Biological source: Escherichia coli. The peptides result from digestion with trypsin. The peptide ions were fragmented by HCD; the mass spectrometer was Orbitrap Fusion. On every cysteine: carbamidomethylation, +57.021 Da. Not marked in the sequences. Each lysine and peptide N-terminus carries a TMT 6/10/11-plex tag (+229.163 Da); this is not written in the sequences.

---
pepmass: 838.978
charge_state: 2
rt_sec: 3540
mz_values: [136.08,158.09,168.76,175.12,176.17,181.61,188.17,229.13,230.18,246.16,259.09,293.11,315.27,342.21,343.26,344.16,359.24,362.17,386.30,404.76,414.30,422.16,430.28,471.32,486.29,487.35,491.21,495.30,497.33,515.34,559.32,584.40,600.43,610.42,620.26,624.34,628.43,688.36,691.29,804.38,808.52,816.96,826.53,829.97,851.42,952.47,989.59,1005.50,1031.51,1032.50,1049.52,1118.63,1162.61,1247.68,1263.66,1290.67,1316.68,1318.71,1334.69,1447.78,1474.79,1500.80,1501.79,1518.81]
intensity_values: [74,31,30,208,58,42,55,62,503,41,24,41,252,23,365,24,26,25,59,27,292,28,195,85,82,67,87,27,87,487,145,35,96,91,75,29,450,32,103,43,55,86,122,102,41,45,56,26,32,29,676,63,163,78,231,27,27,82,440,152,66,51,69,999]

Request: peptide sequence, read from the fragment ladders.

The neutral mass of the precursor (m/z 838.978, 2+) is 1675.941 Da.

We read the y series from the C-terminus, starting from water plus a proton (19.018):
y1 175.12: +156.10 = R
y2 246.16: +71.04 = A
y3 359.24: +113.08 = L/I
y4 430.28: +71.04 = A
y5 559.32: +129.04 = E
y6 688.36: +129.04 = E
y7 851.42: +163.06 = Y
y8 952.47: +101.05 = T
y9 1049.52: +97.05 = P
y10 1162.61: +113.09 = L/I
y11 1263.66: +101.05 = T
y12 1334.69: +71.03 = A
Mass difference, last y ion to MH+: 342.26 = L/I with the terminal +229.16

b series, read from the N-terminus, starting from a proton (1.007):
b? 628.43: +627.42 = a stretch of undetermined residues
b? 826.53: +198.10 = a mass that would fit P + T
b? 989.59: +163.06 = Y
b? 1118.63: +129.04 = E
b? 1247.68: +129.05 = E
b? 1318.71: +71.03 = A
How far from the last b ion to MH+ minus water? 340.23 = a stretch of undetermined residues

The peptide in the match is LATLPTYEEAIAR, at 1675.935 Da by calculation. These steps cannot tell L from I.

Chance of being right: 0.99
Peak labels: y9+ = 1049.52 | b4+ = 628.43 | y12+ = 1334.69 | y11+ = 1263.66 | y1+ = 175.12 | y4+ = 430.28 | y10+ = 1162.61 | y5+ = 559.32 | b6+ = 826.53 | internal PTYEEA = 691.29 | p-H2O++ = 829.97 | b4-H2O+ = 610.42 | internal PTYE = 491.21 | b10+ = 1318.71 | b9+ = 1247.68 | internal PTYEE = 620.26 | immonium Y = 136.08 | b8+ = 1118.63 | y2-NH3+ = 229.13 | b7+ = 989.59 | b6-H2O+ = 808.52 | y8+ = 952.47 | internal YE = 293.11 | y2+ = 246.16 | y7+ = 851.42 | y6+ = 688.36 | y9-H2O+ = 1031.51 | y1-NH3+ = 158.09 | y9-NH3+ = 1032.50 | internal YEE = 422.16 | y12-H2O+ = 1316.68 | y3+ = 359.24 | internal PTY = 362.17 | internal EE = 259.09 | internal PTY-H2O = 344.16 | y3-NH3+ = 342.21